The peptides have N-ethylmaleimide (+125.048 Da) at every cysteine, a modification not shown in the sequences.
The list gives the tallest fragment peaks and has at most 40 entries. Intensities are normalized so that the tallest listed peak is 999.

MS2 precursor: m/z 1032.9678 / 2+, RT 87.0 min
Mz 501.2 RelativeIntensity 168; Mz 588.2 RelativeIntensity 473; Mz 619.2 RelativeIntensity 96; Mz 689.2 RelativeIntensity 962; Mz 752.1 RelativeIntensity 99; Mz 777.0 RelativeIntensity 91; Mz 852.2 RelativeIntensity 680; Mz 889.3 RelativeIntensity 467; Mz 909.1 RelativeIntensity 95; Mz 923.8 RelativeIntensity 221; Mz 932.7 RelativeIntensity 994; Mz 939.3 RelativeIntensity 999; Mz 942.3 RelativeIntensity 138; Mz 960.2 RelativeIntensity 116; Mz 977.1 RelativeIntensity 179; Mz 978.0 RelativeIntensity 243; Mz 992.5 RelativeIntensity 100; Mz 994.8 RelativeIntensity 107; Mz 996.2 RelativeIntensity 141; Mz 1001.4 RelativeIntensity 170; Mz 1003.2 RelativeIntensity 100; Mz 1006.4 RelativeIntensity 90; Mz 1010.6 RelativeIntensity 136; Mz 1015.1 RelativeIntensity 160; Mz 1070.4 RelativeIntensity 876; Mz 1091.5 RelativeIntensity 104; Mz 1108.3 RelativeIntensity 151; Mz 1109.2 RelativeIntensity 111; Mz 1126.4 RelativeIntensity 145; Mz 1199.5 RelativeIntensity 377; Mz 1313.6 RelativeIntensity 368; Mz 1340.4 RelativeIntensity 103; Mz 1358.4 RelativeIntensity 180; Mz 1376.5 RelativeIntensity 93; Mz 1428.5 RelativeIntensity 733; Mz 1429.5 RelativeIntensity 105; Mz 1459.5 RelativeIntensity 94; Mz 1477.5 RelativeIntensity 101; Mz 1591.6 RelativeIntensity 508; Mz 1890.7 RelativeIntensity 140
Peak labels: 501.2 y4; 588.2 y5 +S; 689.2 y6 +T; 852.2 y7 +Y; 939.3 y8 +S; 1070.4 y9 +M; 1199.5 y10 +E; 1313.6 y11 +N; 1428.5 y12 +D; 1591.6 y13 +Y; 889.3 y14^2 +W; 932.7 y15^2 +S; 752.1 b6; 1126.4 b9 +NEM; 1376.5 b11 +SY; 1477.5 b12 +T; 1890.7 b16; 923.8 y15-H2O^2; 619.2 b5-H2O; 1108.3 b9-H2O; 1358.4 b11-H2O; 1459.5 b12-H2O; 1109.2 b9-H2O iso1; 1429.5 y12 iso1
Best match: TVSWYDNEMSYTSNLVR (confidence 99%)
PTMs: none | Error: -2.3 ppm | Share of listed intensity explained: 82% | Cleavages seen: 13 of 16 | Neutral mass: 2063.921 Da

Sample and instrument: Enzyme used for proteolysis: trypsin. Recorded with CID fragmentation (instrument: Orbitrap Fusion Lumos). Fragments were measured at unit resolution, so match them within 0.5 m/z.